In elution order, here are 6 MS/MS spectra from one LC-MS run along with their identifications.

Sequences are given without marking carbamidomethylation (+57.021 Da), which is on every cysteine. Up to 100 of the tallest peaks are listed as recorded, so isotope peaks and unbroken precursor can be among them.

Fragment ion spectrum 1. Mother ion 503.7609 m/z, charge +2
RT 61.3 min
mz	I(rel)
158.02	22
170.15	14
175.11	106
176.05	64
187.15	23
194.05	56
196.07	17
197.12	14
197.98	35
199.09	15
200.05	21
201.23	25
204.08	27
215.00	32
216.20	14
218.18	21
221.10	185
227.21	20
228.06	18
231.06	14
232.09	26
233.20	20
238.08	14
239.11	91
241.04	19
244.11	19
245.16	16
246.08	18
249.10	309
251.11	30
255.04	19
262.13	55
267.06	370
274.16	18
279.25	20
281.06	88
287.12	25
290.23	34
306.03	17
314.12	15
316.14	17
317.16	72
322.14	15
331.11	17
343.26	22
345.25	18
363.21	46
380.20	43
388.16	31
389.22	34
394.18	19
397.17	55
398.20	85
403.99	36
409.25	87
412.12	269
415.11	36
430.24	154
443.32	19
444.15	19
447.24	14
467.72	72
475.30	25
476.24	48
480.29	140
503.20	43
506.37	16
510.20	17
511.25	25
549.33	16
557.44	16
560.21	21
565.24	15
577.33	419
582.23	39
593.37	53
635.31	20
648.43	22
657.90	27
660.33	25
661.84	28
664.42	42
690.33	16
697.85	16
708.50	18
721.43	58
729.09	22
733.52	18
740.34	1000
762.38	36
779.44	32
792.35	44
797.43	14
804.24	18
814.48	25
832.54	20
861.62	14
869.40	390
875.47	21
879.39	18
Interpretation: HEYFLAAR
ID confidence: almost certain, 99%
Ions assigned: 158.02 y1-NH3 | 175.11 y1 | 239.11 a2 | 249.10 b2-H2O | 267.06 b2 | 317.16 y3 | 412.12 b3-H2O | 430.24 y4 or b3 | 577.33 y5 | 740.34 y6 | 869.40 y7

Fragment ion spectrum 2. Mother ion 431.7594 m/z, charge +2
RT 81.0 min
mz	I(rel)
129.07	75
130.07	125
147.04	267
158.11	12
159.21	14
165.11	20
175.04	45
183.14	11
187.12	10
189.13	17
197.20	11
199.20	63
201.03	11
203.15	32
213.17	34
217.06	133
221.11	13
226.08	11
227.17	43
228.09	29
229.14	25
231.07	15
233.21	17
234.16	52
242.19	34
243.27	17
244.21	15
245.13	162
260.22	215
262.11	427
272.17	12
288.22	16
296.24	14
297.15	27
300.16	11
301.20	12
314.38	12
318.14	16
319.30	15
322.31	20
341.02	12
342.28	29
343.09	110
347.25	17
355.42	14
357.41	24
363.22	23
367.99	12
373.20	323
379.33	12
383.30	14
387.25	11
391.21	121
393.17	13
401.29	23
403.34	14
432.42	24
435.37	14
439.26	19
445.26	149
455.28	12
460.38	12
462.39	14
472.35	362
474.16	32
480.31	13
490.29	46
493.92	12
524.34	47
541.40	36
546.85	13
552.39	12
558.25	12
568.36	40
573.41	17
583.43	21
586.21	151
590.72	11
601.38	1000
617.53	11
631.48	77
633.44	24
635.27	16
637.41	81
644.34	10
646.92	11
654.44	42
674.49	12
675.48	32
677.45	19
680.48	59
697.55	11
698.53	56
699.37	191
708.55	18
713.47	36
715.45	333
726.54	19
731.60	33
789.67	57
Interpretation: FNEVIIK
ID confidence: almost certain, 99%
Ions assigned: 129.07 y1-H2O | 130.07 y1-NH3 | 147.04 y1 | 234.16 a2 | 242.19 y2-H2O | 245.13 b2-NH3 | 260.22 y2 | 262.11 b2 | 363.22 a3 | 373.20 y3 or b3-H2O | 391.21 b3 | 472.35 y4 | 490.29 b4 | 583.43 y5-H2O | 586.21 b5-NH3 | 601.38 y5 | 699.37 b6-NH3 | 715.45 y6

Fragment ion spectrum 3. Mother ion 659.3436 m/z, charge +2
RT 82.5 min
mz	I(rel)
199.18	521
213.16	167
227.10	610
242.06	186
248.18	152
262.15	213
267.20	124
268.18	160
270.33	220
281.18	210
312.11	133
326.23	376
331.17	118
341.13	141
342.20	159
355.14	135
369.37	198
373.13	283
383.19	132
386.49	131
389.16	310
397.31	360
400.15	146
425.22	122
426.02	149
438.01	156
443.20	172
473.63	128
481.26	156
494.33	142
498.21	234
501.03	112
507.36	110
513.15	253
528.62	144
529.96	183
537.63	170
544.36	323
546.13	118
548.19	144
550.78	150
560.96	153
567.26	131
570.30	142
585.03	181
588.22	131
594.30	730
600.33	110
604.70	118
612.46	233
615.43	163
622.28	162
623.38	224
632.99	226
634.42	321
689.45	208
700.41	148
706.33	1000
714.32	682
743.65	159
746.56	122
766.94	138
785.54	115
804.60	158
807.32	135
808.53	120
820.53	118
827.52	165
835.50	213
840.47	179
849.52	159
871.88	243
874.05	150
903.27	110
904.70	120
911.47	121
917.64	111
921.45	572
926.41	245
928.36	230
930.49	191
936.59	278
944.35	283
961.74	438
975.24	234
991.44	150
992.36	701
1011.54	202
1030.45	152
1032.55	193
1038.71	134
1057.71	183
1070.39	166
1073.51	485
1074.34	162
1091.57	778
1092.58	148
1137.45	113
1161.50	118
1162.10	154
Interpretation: ILVANTPMDTDK
ID confidence: almost certain, 99%
Ions assigned: 199.18 a2 | 227.10 b2 | 262.15 y2 | 326.23 b3 | 397.31 b4 | 494.33 b5-NH3 | 612.46 b6 | 706.33 y6 | 807.32 y7 | 840.47 b8 | 921.45 y8 | 992.36 y9 | 1091.57 y10 | 1092.58 y10 M+1

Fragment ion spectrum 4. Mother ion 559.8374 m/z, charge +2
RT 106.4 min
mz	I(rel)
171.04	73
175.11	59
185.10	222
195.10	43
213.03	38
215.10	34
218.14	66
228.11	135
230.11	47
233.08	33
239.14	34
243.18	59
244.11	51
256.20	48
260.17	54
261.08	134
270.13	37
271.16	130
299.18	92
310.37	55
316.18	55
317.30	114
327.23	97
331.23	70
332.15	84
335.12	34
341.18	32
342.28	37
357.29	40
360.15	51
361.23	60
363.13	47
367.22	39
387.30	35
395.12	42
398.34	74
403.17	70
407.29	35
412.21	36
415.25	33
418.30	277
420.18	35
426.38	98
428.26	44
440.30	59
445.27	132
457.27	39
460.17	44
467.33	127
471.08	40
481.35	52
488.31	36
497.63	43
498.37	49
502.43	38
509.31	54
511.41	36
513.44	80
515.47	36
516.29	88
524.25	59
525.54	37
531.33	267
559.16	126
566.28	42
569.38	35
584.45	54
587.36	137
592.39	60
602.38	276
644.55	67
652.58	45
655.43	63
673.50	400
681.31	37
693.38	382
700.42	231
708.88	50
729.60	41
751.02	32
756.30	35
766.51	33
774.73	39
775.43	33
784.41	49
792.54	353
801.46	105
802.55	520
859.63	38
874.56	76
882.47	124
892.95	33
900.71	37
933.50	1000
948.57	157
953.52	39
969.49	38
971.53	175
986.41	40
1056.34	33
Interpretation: VAGVVTQGFLK
ID confidence: highly likely, 90%
Ions assigned: 171.04 b2 | 228.11 b3 | 243.18 y2-NH3 | 260.17 y2 | 299.18 a4 | 327.23 b4 | 398.34 a5 | 407.29 y3 | 426.38 b5 | 509.31 b6-H2O | 592.39 y5 | 655.43 b7 | 693.38 y6 | 775.43 y7-NH3 | 792.54 y7 | 859.63 b9 | 874.56 y8-NH3 | 948.57 y9

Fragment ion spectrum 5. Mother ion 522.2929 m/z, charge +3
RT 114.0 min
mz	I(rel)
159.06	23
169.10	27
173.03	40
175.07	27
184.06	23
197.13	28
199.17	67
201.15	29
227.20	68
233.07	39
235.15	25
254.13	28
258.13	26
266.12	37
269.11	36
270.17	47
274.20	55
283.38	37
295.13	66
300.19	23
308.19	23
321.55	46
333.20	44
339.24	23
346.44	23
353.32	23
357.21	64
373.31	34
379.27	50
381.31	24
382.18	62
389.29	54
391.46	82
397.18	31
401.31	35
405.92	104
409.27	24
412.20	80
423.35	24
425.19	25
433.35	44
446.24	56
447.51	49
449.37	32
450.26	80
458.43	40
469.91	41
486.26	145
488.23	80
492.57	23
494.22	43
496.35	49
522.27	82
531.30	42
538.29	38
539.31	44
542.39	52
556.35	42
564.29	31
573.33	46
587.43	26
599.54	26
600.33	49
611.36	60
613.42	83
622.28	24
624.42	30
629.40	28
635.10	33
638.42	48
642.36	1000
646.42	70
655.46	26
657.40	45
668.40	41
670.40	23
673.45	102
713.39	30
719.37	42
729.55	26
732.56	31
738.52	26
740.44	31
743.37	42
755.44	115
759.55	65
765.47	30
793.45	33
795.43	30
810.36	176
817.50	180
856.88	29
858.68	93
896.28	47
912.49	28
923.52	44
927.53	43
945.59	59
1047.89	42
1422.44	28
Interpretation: KGGLGEMHIPVLADK
ID confidence: almost certain, 99%
Ions assigned: 169.10 b2-NH3 | 333.20 y3 | 405.92 b8++ | 446.24 y4 | 542.39 b6 | 642.36 y6 | 673.45 b7 | 755.44 y7 | 810.36 b8 | 923.52 b9

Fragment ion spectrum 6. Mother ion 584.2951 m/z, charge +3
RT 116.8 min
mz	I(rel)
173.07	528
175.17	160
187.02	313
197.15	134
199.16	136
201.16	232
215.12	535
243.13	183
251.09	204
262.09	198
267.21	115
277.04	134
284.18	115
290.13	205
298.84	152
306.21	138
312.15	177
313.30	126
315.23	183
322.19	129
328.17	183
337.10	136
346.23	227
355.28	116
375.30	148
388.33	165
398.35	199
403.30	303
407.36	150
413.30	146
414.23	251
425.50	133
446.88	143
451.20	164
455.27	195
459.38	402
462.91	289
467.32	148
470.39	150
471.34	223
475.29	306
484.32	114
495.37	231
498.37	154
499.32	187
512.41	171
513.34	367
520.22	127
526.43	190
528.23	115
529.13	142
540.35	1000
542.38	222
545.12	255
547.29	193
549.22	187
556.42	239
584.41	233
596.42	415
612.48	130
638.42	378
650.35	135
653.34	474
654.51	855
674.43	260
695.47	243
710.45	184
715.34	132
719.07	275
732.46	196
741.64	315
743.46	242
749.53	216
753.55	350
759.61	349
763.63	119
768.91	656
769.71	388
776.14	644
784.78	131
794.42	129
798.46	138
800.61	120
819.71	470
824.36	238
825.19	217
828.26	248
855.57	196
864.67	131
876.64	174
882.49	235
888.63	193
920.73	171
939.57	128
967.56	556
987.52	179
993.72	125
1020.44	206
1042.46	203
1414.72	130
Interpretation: LTFNCQYDIHAGALK
ID confidence: almost certain, 99%
Ions assigned: 187.02 a2 | 197.15 b2-H2O | 215.12 b2 | 298.84 y6++ | 355.28 y7++ | 388.33 y4 | 459.38 y5 | 596.42 y6 | 638.42 y11++ | 695.47 y12++ | 768.91 y13++ | 819.71 y14++ | 824.36 y8 | 987.52 y9 | 1042.46 b8

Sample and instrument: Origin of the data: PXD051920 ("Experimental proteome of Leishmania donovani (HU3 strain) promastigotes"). Sample: Leishmania donovani. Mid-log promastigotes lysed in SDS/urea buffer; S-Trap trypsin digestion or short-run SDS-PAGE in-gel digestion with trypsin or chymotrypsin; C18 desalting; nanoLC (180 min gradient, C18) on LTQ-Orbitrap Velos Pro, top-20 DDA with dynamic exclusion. Recorded for this sample: strain: HU3; material: promastigote cells; time: mid-logarithmic growth phase; medium: RPMI with 10% fetal bovine serum and hemin. Protease: trypsin. Instrument of acquisition: LTQ Orbitrap Velos. Fragment masses are of low resolution, good to about 0.5 m/z.